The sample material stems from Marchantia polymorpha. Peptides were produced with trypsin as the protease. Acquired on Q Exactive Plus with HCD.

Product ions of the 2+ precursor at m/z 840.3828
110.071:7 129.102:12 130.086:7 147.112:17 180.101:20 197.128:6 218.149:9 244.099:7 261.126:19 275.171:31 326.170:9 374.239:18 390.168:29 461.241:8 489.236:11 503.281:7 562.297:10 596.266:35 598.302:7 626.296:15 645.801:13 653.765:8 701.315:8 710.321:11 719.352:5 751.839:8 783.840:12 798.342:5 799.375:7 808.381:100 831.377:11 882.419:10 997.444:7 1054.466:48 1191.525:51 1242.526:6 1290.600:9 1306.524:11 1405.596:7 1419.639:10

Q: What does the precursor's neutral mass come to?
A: The value is 1678.751 Da, the product of (m/z − 1.00728) and 2.

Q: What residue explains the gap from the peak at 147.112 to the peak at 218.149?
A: The spacing of 71.037 matches alanine (A), whose residue mass is 71.037.

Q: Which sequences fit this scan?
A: LM(+15.99)EVHGDYSEEVGAK (very strong)

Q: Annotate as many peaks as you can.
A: 808.381 [p-CH4SO++]; 1191.525 [y11]; 1054.466 [y10]; 596.266 [y11++]; 275.171 [y3]; 390.168 [b3]; 261.126 [b2]; 374.239 [y4]; 147.112 [y1]; 626.296 [b5]; 645.801 [y12++]; 783.840 [y14++]; 129.102 [y1-H2O]; 1306.524 [b11]; 489.236 [b4]; 831.377 [p-H2O++]; 710.321 [y13++]; 562.297 [b5-CH4SO]; 882.419 [y8]; 1419.639 [y13]; 218.149 [y2]; 326.170 [b3-CH4SO]; 1290.600 [y12]; 461.241 [a4]; 701.315 [y13-H2O++]; 751.839 [y14-CH4SO++]; 653.765 [b11++]; 110.071 [immonium H]; 1405.596 [b12]; 130.086 [y1-NH3]; 997.444 [y9]; 503.281 [y5]; 598.302 [a5]; 1242.526 [b11-CH4SO]; 197.128 [b2-CH4SO]; 798.342 [b7]; 719.352 [y7]

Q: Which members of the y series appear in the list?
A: y1, y2, y3, y4, y5, y7, y8, y9, y10, y11, y12, y13 and y14.